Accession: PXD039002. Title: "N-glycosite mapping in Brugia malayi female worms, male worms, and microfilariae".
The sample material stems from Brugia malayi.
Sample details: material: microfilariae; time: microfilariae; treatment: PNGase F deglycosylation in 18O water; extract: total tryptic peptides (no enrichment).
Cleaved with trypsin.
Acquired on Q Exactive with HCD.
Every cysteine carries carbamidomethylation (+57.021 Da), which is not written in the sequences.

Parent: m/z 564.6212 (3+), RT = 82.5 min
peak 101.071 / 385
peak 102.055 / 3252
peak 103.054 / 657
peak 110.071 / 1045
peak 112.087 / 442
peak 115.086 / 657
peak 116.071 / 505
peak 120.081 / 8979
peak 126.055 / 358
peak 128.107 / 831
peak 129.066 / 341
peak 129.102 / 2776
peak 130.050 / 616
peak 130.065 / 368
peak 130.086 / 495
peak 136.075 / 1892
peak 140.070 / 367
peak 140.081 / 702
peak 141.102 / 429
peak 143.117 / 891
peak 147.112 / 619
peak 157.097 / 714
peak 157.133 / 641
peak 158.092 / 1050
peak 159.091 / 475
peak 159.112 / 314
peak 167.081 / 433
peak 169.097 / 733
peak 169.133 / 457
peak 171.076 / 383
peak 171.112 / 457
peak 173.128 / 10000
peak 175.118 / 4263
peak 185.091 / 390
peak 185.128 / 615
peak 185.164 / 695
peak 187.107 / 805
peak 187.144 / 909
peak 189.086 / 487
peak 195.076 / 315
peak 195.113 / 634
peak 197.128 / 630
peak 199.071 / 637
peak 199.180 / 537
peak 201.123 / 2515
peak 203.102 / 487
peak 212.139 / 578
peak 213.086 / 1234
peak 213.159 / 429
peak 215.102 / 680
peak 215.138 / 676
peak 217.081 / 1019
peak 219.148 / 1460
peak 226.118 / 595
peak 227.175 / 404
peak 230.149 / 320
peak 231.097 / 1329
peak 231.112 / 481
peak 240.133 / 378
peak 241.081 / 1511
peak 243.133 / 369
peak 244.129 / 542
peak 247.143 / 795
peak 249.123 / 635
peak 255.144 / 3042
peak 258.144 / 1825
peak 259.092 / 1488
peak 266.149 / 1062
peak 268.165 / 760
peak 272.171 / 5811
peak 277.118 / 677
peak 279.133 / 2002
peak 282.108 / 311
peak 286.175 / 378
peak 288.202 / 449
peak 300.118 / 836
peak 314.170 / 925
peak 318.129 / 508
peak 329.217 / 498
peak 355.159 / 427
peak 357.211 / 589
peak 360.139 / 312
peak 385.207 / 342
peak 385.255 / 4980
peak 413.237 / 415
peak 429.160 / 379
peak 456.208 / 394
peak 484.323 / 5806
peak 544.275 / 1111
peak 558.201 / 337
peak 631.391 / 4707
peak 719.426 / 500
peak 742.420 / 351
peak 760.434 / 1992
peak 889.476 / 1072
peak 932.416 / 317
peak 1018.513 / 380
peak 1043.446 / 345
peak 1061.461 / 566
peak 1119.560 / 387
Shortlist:
  SIGVSETEEEFVIPR 99%
PTMs: none; Error: +0.2 ppm; Matched intensity: 74%; Cleavages seen: 12 of 14; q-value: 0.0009; Source protein: GrpE protein homolog (Bm2566, A0A0H5S2D7); Residues: 81-95; Taxon: Brugia malayi; Stretches of unproven order: S1-I2, S5-E6
Interpreted peaks: 102.055 is immonium E, 112.087 is immonium R-NH3, 120.081 is immonium F, 129.102 is int. GV-CO, 143.117 is int. IG-CO, 157.097 is int. GV, 158.092 is y1-NH3, 159.112 is int. VS-CO, 169.097 is int. VS-H2O, 171.112 is int. IG, 173.128 is a2, 175.118 is y1, 185.164 is int. VI-CO, 187.107 is int. VS, 189.086 is int. SE-CO, 199.071 is int. SE-H2O, 201.123 is b2, 203.102 is int. ET-CO, 213.086 is int. ET-H2O, 213.159 is int. VI, 217.081 is int. SE, 219.148 is int. FV-CO, 226.118 is int. GVS-H2O, 230.149 is a3, 231.097 is int. ET, 240.133 is b3-H2O, 241.081 is int. EE-H2O, 244.129 is int. GVS, 247.143 is int. FV, 249.123 is int. EF-CO, 255.144 is y2-NH3, 258.144 is b3, 259.092 is int. EE, 272.171 is y2, 277.118 is int. EF, 300.118 is int. SET-H2O, 318.129 is int. SET, 329.217 is a4, 357.211 is b4, 360.139 is int. ETE, 385.255 is y3, 484.323 is y4, 631.391 is y5, 742.420 is y6-H2O, 760.434 is y6, 889.476 is y7, 932.416 is b9, 1018.513 is y8, 1043.446 is b10-H2O, 1061.461 is b10, 1119.560 is y9